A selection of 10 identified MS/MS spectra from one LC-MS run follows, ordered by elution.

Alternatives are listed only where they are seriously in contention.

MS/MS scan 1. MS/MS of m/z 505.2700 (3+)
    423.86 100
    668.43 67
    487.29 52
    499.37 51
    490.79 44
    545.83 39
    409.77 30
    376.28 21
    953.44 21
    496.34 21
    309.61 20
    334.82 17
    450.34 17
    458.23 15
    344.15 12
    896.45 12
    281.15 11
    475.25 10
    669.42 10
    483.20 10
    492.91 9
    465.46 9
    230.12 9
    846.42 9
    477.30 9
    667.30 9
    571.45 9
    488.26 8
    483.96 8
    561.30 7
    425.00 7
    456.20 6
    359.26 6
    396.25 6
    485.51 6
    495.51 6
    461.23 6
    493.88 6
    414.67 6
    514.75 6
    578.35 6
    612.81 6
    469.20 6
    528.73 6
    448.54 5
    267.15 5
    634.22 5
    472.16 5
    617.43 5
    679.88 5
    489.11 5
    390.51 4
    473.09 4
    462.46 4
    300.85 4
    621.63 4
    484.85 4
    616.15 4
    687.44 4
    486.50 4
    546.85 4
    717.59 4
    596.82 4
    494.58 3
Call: [+229.1629]-GHHGC[+125.0477]PLVSPR
Probability: 99%
Bond coverage: 8 of 10
What each peak is:
    423.86 100 = b(5)++
    668.43 67 = y(6)+
    487.29 52 = unassigned
    499.37 51 = precursor-H2O+++
    490.79 44 = unassigned
    545.83 39 = y(9)++
    409.77 30 = y(10)+++
    376.28 21 = unassigned
    953.44 21 = y(8)+
    496.34 21 = unassigned
    309.61 20 = b(4)++
    334.82 17 = y(6)++
    450.34 17 = unassigned
    458.23 15 = y(4)+
    344.15 12 = unassigned
    896.45 12 = y(7)+
    281.15 11 = b(3)++
    475.25 10 = unassigned
    669.42 10 = y(6)+ isotope
    483.20 10 = unassigned
    492.91 9 = unassigned
    465.46 9 = unassigned
    230.12 9 = y(4)++
    846.42 9 = b(5)+
    477.30 9 = y(8)++
    667.30 9 = unassigned
    571.45 9 = y(5)+
    488.26 8 = unassigned
    483.96 8 = unassigned
    561.30 7 = b(3)+
    425.00 7 = unassigned
    456.20 6 = unassigned
    359.26 6 = y(3)+
    396.25 6 = a(2)+
    485.51 6 = unassigned
    495.51 6 = unassigned
    461.23 6 = unassigned
    493.88 6 = unassigned
    414.67 6 = unassigned
    514.75 6 = unassigned
    578.35 6 = b(8)++
    612.81 6 = unassigned
    469.20 6 = unassigned
    528.73 6 = b(7)++
    448.54 5 = unassigned
    267.15 5 = unassigned
    634.22 5 = unassigned
    472.16 5 = b(6)++
    617.43 5 = unassigned
    679.88 5 = unassigned
    489.11 5 = unassigned
    390.51 4 = unassigned
    473.09 4 = unassigned
    462.46 4 = unassigned
    300.85 4 = unassigned
    621.63 4 = unassigned
    484.85 4 = unassigned
    616.15 4 = unassigned
    687.44 4 = unassigned
    486.50 4 = unassigned
    546.85 4 = unassigned
    717.59 4 = unassigned
    596.82 4 = unassigned
    494.58 3 = unassigned

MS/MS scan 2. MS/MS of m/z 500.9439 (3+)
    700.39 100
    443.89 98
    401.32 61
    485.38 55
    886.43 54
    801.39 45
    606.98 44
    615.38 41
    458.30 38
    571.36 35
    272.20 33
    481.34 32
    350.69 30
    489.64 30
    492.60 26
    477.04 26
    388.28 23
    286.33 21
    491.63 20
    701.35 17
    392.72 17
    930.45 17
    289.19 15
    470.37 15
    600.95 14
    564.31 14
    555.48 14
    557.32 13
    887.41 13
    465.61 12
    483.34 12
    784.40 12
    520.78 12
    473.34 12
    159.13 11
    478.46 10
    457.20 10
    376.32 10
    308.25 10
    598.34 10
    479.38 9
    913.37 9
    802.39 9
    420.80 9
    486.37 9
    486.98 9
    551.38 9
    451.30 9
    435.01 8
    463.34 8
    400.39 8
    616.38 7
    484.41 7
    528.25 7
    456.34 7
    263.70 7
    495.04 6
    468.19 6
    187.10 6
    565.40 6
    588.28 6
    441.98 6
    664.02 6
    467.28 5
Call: [+229.1629]-NNIEWLNVNR
Probability: 99%
Bond coverage: 7 of 9
What each peak is:
    700.39 100 = b(4)+
    443.89 98 = b(5)++
    401.32 61 = y(6)++
    485.38 55 = unassigned
    886.43 54 = b(5)+
    801.39 45 = y(6)+
    606.98 44 = b(8)++
    615.38 41 = y(5)+
    458.30 38 = b(2)+
    571.36 35 = b(3)+
    272.20 33 = y(2)-NH3+
    481.34 32 = unassigned
    350.69 30 = unassigned
    489.64 30 = unassigned
    492.60 26 = unassigned
    477.04 26 = unassigned
    388.28 23 = y(3)+
    286.33 21 = unassigned
    491.63 20 = unassigned
    701.35 17 = b(4)+ isotope
    392.72 17 = unassigned
    930.45 17 = y(7)+
    289.19 15 = y(2)+
    470.37 15 = unassigned
    600.95 14 = unassigned
    564.31 14 = unassigned
    555.48 14 = unassigned
    557.32 13 = b(7)++
    887.41 13 = b(5)+ isotope
    465.61 12 = unassigned
    483.34 12 = unassigned
    784.40 12 = y(6)-NH3+
    520.78 12 = unassigned
    473.34 12 = unassigned
    159.13 11 = imm. W
    478.46 10 = unassigned
    457.20 10 = unassigned
    376.32 10 = unassigned
    308.25 10 = y(5)++
    598.34 10 = unassigned
    479.38 9 = unassigned
    913.37 9 = unassigned
    802.39 9 = y(6)+ isotope
    420.80 9 = unassigned
    486.37 9 = unassigned
    486.98 9 = unassigned
    551.38 9 = unassigned
    451.30 9 = unassigned
    435.01 8 = unassigned
    463.34 8 = unassigned
    400.39 8 = unassigned
    616.38 7 = y(5)+ isotope
    484.41 7 = unassigned
    528.25 7 = unassigned
    456.34 7 = unassigned
    263.70 7 = unassigned
    495.04 6 = precursor-H2O+++
    468.19 6 = unassigned
    187.10 6 = unassigned
    565.40 6 = unassigned
    588.28 6 = unassigned
    441.98 6 = unassigned
    664.02 6 = b(9)++
    467.28 5 = unassigned

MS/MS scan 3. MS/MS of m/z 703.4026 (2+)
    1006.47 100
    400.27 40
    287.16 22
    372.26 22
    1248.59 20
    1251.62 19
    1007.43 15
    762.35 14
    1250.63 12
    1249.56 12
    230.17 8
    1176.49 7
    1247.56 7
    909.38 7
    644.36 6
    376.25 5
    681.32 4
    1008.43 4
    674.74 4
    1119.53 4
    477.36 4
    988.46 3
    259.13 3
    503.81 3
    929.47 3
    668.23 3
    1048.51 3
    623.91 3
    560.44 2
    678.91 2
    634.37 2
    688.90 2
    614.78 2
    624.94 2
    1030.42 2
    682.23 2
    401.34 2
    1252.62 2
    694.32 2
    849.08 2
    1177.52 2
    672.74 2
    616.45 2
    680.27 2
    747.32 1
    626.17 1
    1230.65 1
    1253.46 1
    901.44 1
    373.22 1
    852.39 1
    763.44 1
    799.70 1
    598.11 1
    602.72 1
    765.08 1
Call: [+229.1629]-GLPFGC[+125.0477]TK[+229.1629]
Probability: 99%
Bond coverage: 6 of 7
What each peak is:
    1006.47 100 = y(6)+
    400.27 40 = b(2)+
    287.16 22 = b(1)+
    372.26 22 = a(2)+
    1248.59 20 = unassigned
    1251.62 19 = unassigned
    1007.43 15 = y(6)+ isotope
    762.35 14 = y(4)+
    1250.63 12 = unassigned
    1249.56 12 = unassigned
    230.17 8 = unassigned
    1176.49 7 = unassigned
    1247.56 7 = unassigned
    909.38 7 = y(5)+
    644.36 6 = b(4)+
    376.25 5 = y(1)+
    681.32 4 = unassigned
    1008.43 4 = unassigned
    674.74 4 = unassigned
    1119.53 4 = y(7)+
    477.36 4 = y(2)+
    988.46 3 = y(6)-H2O+
    259.13 3 = a(1)+
    503.81 3 = y(6)++
    929.47 3 = b(6)+
    668.23 3 = unassigned
    1048.51 3 = unassigned
    623.91 3 = unassigned
    560.44 2 = y(7)++
    678.91 2 = unassigned
    634.37 2 = unassigned
    688.90 2 = unassigned
    614.78 2 = unassigned
    624.94 2 = unassigned
    1030.42 2 = unassigned
    682.23 2 = unassigned
    401.34 2 = b(2)+ isotope
    1252.62 2 = unassigned
    694.32 2 = unassigned
    849.08 2 = unassigned
    1177.52 2 = unassigned
    672.74 2 = unassigned
    616.45 2 = unassigned
    680.27 2 = unassigned
    747.32 1 = unassigned
    626.17 1 = unassigned
    1230.65 1 = unassigned
    1253.46 1 = unassigned
    901.44 1 = unassigned
    373.22 1 = unassigned
    852.39 1 = unassigned
    763.44 1 = y(4)+ isotope
    799.70 1 = unassigned
    598.11 1 = unassigned
    602.72 1 = unassigned
    765.08 1 = unassigned

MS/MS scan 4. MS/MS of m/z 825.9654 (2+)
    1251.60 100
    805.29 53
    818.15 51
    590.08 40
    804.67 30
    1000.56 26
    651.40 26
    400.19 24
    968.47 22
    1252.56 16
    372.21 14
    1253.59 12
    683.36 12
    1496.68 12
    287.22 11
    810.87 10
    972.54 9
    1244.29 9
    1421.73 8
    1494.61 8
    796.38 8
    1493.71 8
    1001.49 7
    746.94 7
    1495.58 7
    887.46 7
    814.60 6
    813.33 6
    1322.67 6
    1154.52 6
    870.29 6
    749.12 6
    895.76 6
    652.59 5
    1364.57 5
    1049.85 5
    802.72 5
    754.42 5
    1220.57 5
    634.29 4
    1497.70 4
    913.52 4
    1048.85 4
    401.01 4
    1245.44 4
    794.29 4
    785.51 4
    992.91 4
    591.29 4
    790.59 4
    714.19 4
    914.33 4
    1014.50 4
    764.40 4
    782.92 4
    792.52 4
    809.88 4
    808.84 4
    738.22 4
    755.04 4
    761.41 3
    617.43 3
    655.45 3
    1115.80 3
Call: [+229.1629]-GLPGEFGLPGPAGPR
Probability: 99%
Bond coverage: 6 of 14
What each peak is:
    1251.60 100 = y(13)+
    805.29 53 = unassigned
    818.15 51 = unassigned
    590.08 40 = unassigned
    804.67 30 = unassigned
    1000.56 26 = b(8)+
    651.40 26 = y(7)+
    400.19 24 = y(4)+ or b(2)+
    968.47 22 = y(10)+
    1252.56 16 = y(13)+ isotope
    372.21 14 = a(2)+
    1253.59 12 = unassigned
    683.36 12 = b(5)+
    1496.68 12 = unassigned
    287.22 11 = b(1)+
    810.87 10 = unassigned
    972.54 9 = a(8)+
    1244.29 9 = unassigned
    1421.73 8 = unassigned
    1494.61 8 = unassigned
    796.38 8 = unassigned
    1493.71 8 = unassigned
    1001.49 7 = b(8)+ isotope
    746.94 7 = unassigned
    1495.58 7 = unassigned
    887.46 7 = b(7)+
    814.60 6 = unassigned
    813.33 6 = unassigned
    1322.67 6 = b(12)+
    1154.52 6 = unassigned
    870.29 6 = unassigned
    749.12 6 = unassigned
    895.76 6 = unassigned
    652.59 5 = y(7)+ isotope
    1364.57 5 = unassigned
    1049.85 5 = unassigned
    802.72 5 = unassigned
    754.42 5 = unassigned
    1220.57 5 = unassigned
    634.29 4 = y(7)-NH3+
    1497.70 4 = unassigned
    913.52 4 = unassigned
    1048.85 4 = unassigned
    401.01 4 = unassigned
    1245.44 4 = unassigned
    794.29 4 = unassigned
    785.51 4 = unassigned
    992.91 4 = unassigned
    591.29 4 = unassigned
    790.59 4 = unassigned
    714.19 4 = unassigned
    914.33 4 = unassigned
    1014.50 4 = unassigned
    764.40 4 = y(8)+
    782.92 4 = unassigned
    792.52 4 = unassigned
    809.88 4 = unassigned
    808.84 4 = unassigned
    738.22 4 = unassigned
    755.04 4 = unassigned
    761.41 3 = unassigned
    617.43 3 = unassigned
    655.45 3 = a(5)+
    1115.80 3 = unassigned

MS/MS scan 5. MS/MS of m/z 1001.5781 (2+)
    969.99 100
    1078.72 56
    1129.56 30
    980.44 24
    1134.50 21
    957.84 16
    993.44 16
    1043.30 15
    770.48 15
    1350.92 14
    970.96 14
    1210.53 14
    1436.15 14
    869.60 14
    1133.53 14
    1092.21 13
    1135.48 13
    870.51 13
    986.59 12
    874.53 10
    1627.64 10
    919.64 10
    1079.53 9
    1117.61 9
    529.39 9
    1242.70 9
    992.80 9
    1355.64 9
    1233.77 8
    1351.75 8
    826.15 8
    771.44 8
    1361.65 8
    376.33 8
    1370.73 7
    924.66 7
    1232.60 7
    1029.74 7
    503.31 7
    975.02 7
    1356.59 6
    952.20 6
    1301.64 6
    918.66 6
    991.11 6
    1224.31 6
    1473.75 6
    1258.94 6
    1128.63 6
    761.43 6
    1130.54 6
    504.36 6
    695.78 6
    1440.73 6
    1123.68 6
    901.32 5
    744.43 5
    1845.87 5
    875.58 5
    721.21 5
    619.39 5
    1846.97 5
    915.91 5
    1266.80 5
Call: [+229.1629]-GLELQVMQLQQEK[+229.1629]
Probability: 90%
Bond coverage: 6 of 12
What each peak is:
    969.99 100 = unassigned
    1078.72 56 = unassigned
    1129.56 30 = unassigned
    980.44 24 = unassigned
    1134.50 21 = unassigned
    957.84 16 = unassigned
    993.44 16 = precursor-NH3++
    1043.30 15 = unassigned
    770.48 15 = b(5)+
    1350.92 14 = unassigned
    970.96 14 = unassigned
    1210.53 14 = unassigned
    1436.15 14 = unassigned
    869.60 14 = b(6)+
    1133.53 14 = y(7)+
    1092.21 13 = unassigned
    1135.48 13 = unassigned
    870.51 13 = unassigned
    986.59 12 = unassigned
    874.53 10 = y(5)+
    1627.64 10 = unassigned
    919.64 10 = unassigned
    1079.53 9 = unassigned
    1117.61 9 = unassigned
    529.39 9 = b(3)+
    1242.70 9 = unassigned
    992.80 9 = precursor-H2O++
    1355.64 9 = unassigned
    1233.77 8 = unassigned
    1351.75 8 = unassigned
    826.15 8 = unassigned
    771.44 8 = b(5)+ isotope
    1361.65 8 = unassigned
    376.33 8 = y(1)+
    1370.73 7 = unassigned
    924.66 7 = unassigned
    1232.60 7 = y(8)+
    1029.74 7 = unassigned
    503.31 7 = unassigned
    975.02 7 = unassigned
    1356.59 6 = unassigned
    952.20 6 = unassigned
    1301.64 6 = unassigned
    918.66 6 = unassigned
    991.11 6 = unassigned
    1224.31 6 = unassigned
    1473.75 6 = y(10)+
    1258.94 6 = unassigned
    1128.63 6 = b(8)+
    761.43 6 = y(4)+
    1130.54 6 = unassigned
    504.36 6 = unassigned
    695.78 6 = unassigned
    1440.73 6 = unassigned
    1123.68 6 = unassigned
    901.32 5 = unassigned
    744.43 5 = y(4)-NH3+
    1845.87 5 = unassigned
    875.58 5 = y(5)+ isotope
    721.21 5 = unassigned
    619.39 5 = unassigned
    1846.97 5 = unassigned
    915.91 5 = unassigned
    1266.80 5 = unassigned

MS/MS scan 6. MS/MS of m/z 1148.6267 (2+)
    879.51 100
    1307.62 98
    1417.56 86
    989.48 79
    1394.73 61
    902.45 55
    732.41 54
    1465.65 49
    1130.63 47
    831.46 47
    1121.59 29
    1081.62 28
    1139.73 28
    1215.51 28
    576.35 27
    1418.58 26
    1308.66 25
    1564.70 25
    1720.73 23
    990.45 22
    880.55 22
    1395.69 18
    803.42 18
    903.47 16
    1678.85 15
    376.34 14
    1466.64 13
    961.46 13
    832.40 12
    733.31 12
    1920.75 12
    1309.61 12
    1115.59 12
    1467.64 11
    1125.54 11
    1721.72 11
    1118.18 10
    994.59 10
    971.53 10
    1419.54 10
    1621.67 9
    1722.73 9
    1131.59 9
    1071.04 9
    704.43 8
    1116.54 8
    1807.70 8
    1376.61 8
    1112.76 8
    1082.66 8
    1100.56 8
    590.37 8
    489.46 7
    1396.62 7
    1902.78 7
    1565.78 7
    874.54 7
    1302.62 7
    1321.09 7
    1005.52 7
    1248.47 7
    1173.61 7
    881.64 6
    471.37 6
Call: [+229.1629]-GPSFNVASPESDFGVSLK[+229.1629]
Probability: 90%
Bond coverage: 13 of 17
What each peak is:
    879.51 100 = y(6)+
    1307.62 98 = y(10)+
    1417.56 86 = b(12)+
    989.48 79 = b(8)+
    1394.73 61 = y(11)+
    902.45 55 = b(7)+
    732.41 54 = y(5)+
    1465.65 49 = y(12)+
    1130.63 47 = unassigned
    831.46 47 = b(6)+
    1121.59 29 = unassigned
    1081.62 28 = y(8)+
    1139.73 28 = precursor-H2O++
    1215.51 28 = b(10)+
    576.35 27 = y(3)+
    1418.58 26 = b(12)+ isotope
    1308.66 25 = y(10)+ isotope
    1564.70 25 = b(13)+ or y(13)+
    1720.73 23 = b(15)+
    990.45 22 = b(8)+ isotope
    880.55 22 = y(6)+ isotope
    1395.69 18 = y(11)+ isotope
    803.42 18 = a(6)+
    903.47 16 = b(7)+ isotope
    1678.85 15 = y(14)+
    376.34 14 = y(1)+
    1466.64 13 = y(12)+ isotope
    961.46 13 = a(8)+
    832.40 12 = b(6)+ isotope
    733.31 12 = y(5)+ isotope
    1920.75 12 = unassigned
    1309.61 12 = unassigned
    1115.59 12 = unassigned
    1467.64 11 = unassigned
    1125.54 11 = unassigned
    1721.72 11 = b(15)+ isotope
    1118.18 10 = unassigned
    994.59 10 = y(7)+
    971.53 10 = b(8)-H2O+
    1419.54 10 = unassigned
    1621.67 9 = b(14)+
    1722.73 9 = unassigned
    1131.59 9 = unassigned
    1071.04 9 = unassigned
    704.43 8 = a(5)+
    1116.54 8 = unassigned
    1807.70 8 = b(16)+
    1376.61 8 = y(11)-H2O+
    1112.76 8 = unassigned
    1082.66 8 = y(8)+ isotope
    1100.56 8 = unassigned
    590.37 8 = a(4)+
    489.46 7 = y(2)+
    1396.62 7 = unassigned
    1902.78 7 = b(17)-H2O+
    1565.78 7 = unassigned
    874.54 7 = a(7)+
    1302.62 7 = b(11)+
    1321.09 7 = unassigned
    1005.52 7 = y(17)++
    1248.47 7 = unassigned
    1173.61 7 = unassigned
    881.64 6 = unassigned
    471.37 6 = unassigned

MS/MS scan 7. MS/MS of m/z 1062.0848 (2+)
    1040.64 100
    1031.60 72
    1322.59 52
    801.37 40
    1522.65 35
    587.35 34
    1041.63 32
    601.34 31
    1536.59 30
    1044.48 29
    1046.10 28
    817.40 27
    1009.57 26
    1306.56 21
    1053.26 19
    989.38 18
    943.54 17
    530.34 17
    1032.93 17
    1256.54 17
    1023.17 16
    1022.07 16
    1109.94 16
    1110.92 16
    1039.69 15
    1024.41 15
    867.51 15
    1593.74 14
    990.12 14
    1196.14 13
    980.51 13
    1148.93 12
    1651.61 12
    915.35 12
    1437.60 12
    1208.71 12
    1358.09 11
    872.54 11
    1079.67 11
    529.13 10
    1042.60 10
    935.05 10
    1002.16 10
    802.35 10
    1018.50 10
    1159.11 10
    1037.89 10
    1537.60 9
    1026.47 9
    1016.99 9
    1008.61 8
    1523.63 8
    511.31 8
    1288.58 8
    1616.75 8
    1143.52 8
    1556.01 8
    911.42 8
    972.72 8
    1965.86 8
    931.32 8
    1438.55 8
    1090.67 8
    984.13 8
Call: [+229.1629]-GQDSLGQEVLFNVMK[+229.1629]
Probability: 90%
Bond coverage: 6 of 14
What each peak is:
    1040.64 100 = unassigned
    1031.60 72 = unassigned
    1322.59 52 = unassigned
    801.37 40 = unassigned
    1522.65 35 = unassigned
    587.35 34 = unassigned
    1041.63 32 = unassigned
    601.34 31 = unassigned
    1536.59 30 = unassigned
    1044.48 29 = b(8)+
    1046.10 28 = unassigned
    817.40 27 = unassigned
    1009.57 26 = unassigned
    1306.56 21 = unassigned
    1053.26 19 = precursor-H2O++
    989.38 18 = unassigned
    943.54 17 = unassigned
    530.34 17 = b(3)+
    1032.93 17 = unassigned
    1256.54 17 = b(10)+
    1023.17 16 = unassigned
    1022.07 16 = unassigned
    1109.94 16 = unassigned
    1110.92 16 = unassigned
    1039.69 15 = unassigned
    1024.41 15 = unassigned
    867.51 15 = y(5)+
    1593.74 14 = y(12)+
    990.12 14 = unassigned
    1196.14 13 = unassigned
    980.51 13 = y(6)+
    1148.93 12 = unassigned
    1651.61 12 = unassigned
    915.35 12 = b(7)+
    1437.60 12 = unassigned
    1208.71 12 = y(8)+
    1358.09 11 = unassigned
    872.54 11 = unassigned
    1079.67 11 = y(7)+
    529.13 10 = unassigned
    1042.60 10 = unassigned
    935.05 10 = unassigned
    1002.16 10 = unassigned
    802.35 10 = unassigned
    1018.50 10 = unassigned
    1159.11 10 = unassigned
    1037.89 10 = unassigned
    1537.60 9 = unassigned
    1026.47 9 = b(8)-H2O+
    1016.99 9 = unassigned
    1008.61 8 = unassigned
    1523.63 8 = unassigned
    511.31 8 = unassigned
    1288.58 8 = unassigned
    1616.75 8 = b(13)+
    1143.52 8 = b(9)+
    1556.01 8 = unassigned
    911.42 8 = unassigned
    972.72 8 = unassigned
    1965.86 8 = unassigned
    931.32 8 = unassigned
    1438.55 8 = unassigned
    1090.67 8 = unassigned
    984.13 8 = unassigned

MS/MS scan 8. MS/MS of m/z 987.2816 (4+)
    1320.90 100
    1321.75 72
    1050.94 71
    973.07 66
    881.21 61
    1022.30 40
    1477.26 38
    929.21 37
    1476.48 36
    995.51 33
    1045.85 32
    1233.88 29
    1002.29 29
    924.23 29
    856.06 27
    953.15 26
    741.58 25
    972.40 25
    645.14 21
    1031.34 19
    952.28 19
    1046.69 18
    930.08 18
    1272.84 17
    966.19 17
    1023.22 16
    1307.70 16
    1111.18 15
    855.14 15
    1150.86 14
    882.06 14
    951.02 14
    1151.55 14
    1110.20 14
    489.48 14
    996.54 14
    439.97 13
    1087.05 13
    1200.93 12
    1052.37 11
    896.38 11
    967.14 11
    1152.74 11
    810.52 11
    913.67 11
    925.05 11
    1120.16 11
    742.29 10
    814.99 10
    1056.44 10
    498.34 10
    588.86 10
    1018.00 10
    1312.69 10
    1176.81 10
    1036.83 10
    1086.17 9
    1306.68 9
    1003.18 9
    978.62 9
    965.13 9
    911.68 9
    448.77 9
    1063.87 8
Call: [+229.1629]-SHILESVPTLPGSVEAGVSFDLPAQADTLHSANK[+229.1629]
Probability: 90%
Bond coverage: 11 of 33
What each peak is:
    1320.90 100 = y(24)++
    1321.75 72 = unassigned
    1050.94 71 = y(18)++
    973.07 66 = unassigned
    881.21 61 = y(24)+++
    1022.30 40 = y(17)++
    1477.26 38 = unassigned
    929.21 37 = y(15)++
    1476.48 36 = y(27)++
    995.51 33 = b(7)+
    1045.85 32 = b(19)++
    1233.88 29 = unassigned
    1002.29 29 = b(18)++
    924.23 29 = b(16)++
    856.06 27 = unassigned
    953.15 26 = unassigned
    741.58 25 = y(12)++
    972.40 25 = unassigned
    645.14 21 = unassigned
    1031.34 19 = unassigned
    952.28 19 = y(26)+++ or b(17)++
    1046.69 18 = unassigned
    930.08 18 = unassigned
    1272.84 17 = unassigned
    966.19 17 = unassigned
    1023.22 16 = unassigned
    1307.70 16 = unassigned
    1111.18 15 = unassigned
    855.14 15 = unassigned
    1150.86 14 = y(20)++
    882.06 14 = unassigned
    951.02 14 = unassigned
    1151.55 14 = unassigned
    1110.20 14 = b(20)-H2O++
    489.48 14 = unassigned
    996.54 14 = b(7)+ isotope
    439.97 13 = unassigned
    1087.05 13 = unassigned
    1200.93 12 = unassigned
    1052.37 11 = unassigned
    896.38 11 = b(6)+
    967.14 11 = unassigned
    1152.74 11 = unassigned
    810.52 11 = unassigned
    913.67 11 = unassigned
    925.05 11 = unassigned
    1120.16 11 = unassigned
    742.29 10 = unassigned
    814.99 10 = unassigned
    1056.44 10 = unassigned
    498.34 10 = b(7)++
    588.86 10 = unassigned
    1018.00 10 = unassigned
    1312.69 10 = unassigned
    1176.81 10 = b(21)++
    1036.83 10 = unassigned
    1086.17 9 = y(19)++
    1306.68 9 = b(10)+
    1003.18 9 = unassigned
    978.62 9 = unassigned
    965.13 9 = unassigned
    911.68 9 = unassigned
    448.77 9 = b(6)++
    1063.87 8 = unassigned

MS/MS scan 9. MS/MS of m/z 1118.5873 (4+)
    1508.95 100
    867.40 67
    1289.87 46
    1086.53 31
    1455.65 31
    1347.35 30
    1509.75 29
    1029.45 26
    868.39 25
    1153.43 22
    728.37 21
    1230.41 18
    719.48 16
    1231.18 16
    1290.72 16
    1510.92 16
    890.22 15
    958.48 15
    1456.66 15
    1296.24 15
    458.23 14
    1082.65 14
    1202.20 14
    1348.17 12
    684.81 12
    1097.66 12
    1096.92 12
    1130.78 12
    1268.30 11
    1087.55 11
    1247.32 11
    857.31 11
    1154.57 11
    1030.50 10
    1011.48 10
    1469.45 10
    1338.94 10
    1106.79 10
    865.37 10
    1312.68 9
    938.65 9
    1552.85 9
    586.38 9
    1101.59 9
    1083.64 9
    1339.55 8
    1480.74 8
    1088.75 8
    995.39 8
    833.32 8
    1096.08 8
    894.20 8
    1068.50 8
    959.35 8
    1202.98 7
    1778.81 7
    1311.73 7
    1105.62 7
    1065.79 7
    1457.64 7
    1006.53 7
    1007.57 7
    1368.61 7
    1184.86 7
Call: [+229.1629]-YTLSYTAGPQGSPLLDPDIQITGNNIM[+15.9949]LVASQPALQGPER
Probability: 90%
Bond coverage: 17 of 39
What each peak is:
    1508.95 100 = y(28)++
    867.40 67 = y(8)+
    1289.87 46 = y(24)++
    1086.53 31 = b(8)+
    1455.65 31 = b(12)+
    1347.35 30 = y(25)++
    1509.75 29 = unassigned
    1029.45 26 = b(7)+
    868.39 25 = y(8)+ isotope
    1153.43 22 = y(11)+
    728.37 21 = b(12)++
    1230.41 18 = unassigned
    719.48 16 = unassigned
    1231.18 16 = unassigned
    1290.72 16 = unassigned
    1510.92 16 = unassigned
    890.22 15 = unassigned
    958.48 15 = b(6)+
    1456.66 15 = b(12)+ isotope
    1296.24 15 = unassigned
    458.23 14 = y(4)+
    1082.65 14 = y(10)+
    1202.20 14 = unassigned
    1348.17 12 = unassigned
    684.81 12 = b(11)++
    1097.66 12 = unassigned
    1096.92 12 = unassigned
    1130.78 12 = unassigned
    1268.30 11 = unassigned
    1087.55 11 = b(8)+ isotope
    1247.32 11 = unassigned
    857.31 11 = b(5)+
    1154.57 11 = y(11)+ isotope
    1030.50 10 = b(7)+ isotope
    1011.48 10 = b(7)-H2O+
    1469.45 10 = unassigned
    1338.94 10 = unassigned
    1106.79 10 = unassigned
    865.37 10 = unassigned
    1312.68 9 = unassigned
    938.65 9 = unassigned
    1552.85 9 = unassigned
    586.38 9 = y(5)+
    1101.59 9 = unassigned
    1083.64 9 = y(10)+ isotope
    1339.55 8 = unassigned
    1480.74 8 = b(26)++
    1088.75 8 = unassigned
    995.39 8 = y(9)+
    833.32 8 = unassigned
    1096.08 8 = unassigned
    894.20 8 = unassigned
    1068.50 8 = b(8)-H2O+
    959.35 8 = b(6)+ isotope
    1202.98 7 = unassigned
    1778.81 7 = b(15)+
    1311.73 7 = b(10)+
    1105.62 7 = unassigned
    1065.79 7 = unassigned
    1457.64 7 = unassigned
    1006.53 7 = y(19)++
    1007.57 7 = unassigned
    1368.61 7 = b(11)+
    1184.86 7 = unassigned

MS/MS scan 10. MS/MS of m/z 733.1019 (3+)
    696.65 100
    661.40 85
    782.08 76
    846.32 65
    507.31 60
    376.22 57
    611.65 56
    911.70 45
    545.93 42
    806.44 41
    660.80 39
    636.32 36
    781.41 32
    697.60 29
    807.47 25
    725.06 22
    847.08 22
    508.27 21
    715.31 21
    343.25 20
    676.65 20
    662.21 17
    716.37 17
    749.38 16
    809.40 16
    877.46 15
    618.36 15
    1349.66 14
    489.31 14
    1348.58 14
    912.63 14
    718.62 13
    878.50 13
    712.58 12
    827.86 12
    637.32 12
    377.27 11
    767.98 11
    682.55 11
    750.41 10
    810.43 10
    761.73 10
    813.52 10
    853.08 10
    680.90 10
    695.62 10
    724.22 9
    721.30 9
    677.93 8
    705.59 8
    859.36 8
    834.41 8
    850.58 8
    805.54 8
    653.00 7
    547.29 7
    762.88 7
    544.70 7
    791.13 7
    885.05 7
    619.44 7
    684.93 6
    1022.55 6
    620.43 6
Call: [+229.1629]-LPIGAQPLAMVAGLEMK[+229.1629]
Probability: 99%
Bond coverage: 10 of 16
What each peak is:
    696.65 100 = b(12)++
    661.40 85 = unassigned
    782.08 76 = unassigned
    846.32 65 = b(15)++
    507.31 60 = y(2)+
    376.22 57 = y(1)+
    611.65 56 = b(10)++
    911.70 45 = b(16)++
    545.93 42 = b(9)++
    806.44 41 = y(5)+
    660.80 39 = b(11)++
    636.32 36 = y(3)+
    781.41 32 = b(14)++
    697.60 29 = unassigned
    807.47 25 = y(5)+ isotope
    725.06 22 = b(13)++
    847.08 22 = unassigned
    508.27 21 = y(2)+ isotope
    715.31 21 = unassigned
    343.25 20 = b(1)+
    676.65 20 = unassigned
    662.21 17 = unassigned
    716.37 17 = unassigned
    749.38 16 = y(4)+
    809.40 16 = b(6)+
    877.46 15 = y(6)+
    618.36 15 = y(3)-H2O+
    1349.66 14 = unassigned
    489.31 14 = y(2)-H2O+
    1348.58 14 = unassigned
    912.63 14 = unassigned
    718.62 13 = unassigned
    878.50 13 = unassigned
    712.58 12 = unassigned
    827.86 12 = unassigned
    637.32 12 = y(3)+ isotope
    377.27 11 = y(1)+ isotope
    767.98 11 = unassigned
    682.55 11 = unassigned
    750.41 10 = y(4)+ isotope
    810.43 10 = b(6)+ isotope
    761.73 10 = unassigned
    813.52 10 = unassigned
    853.08 10 = unassigned
    680.90 10 = unassigned
    695.62 10 = unassigned
    724.22 9 = unassigned
    721.30 9 = unassigned
    677.93 8 = unassigned
    705.59 8 = unassigned
    859.36 8 = y(6)-H2O+
    834.41 8 = unassigned
    850.58 8 = unassigned
    805.54 8 = unassigned
    653.00 7 = unassigned
    547.29 7 = unassigned
    762.88 7 = unassigned
    544.70 7 = unassigned
    791.13 7 = unassigned
    885.05 7 = unassigned
    619.44 7 = y(3)-H2O+ isotope
    684.93 6 = unassigned
    1022.55 6 = unassigned
    620.43 6 = unassigned

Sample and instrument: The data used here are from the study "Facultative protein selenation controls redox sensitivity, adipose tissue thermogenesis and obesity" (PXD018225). Origin (species): Mus musculus. Digestion of the proteins employed trypsin. MS2 spectra: CID, acquired on LTQ Orbitrap Velos. The fragment scans are low resolution (about ±0.5 m/z).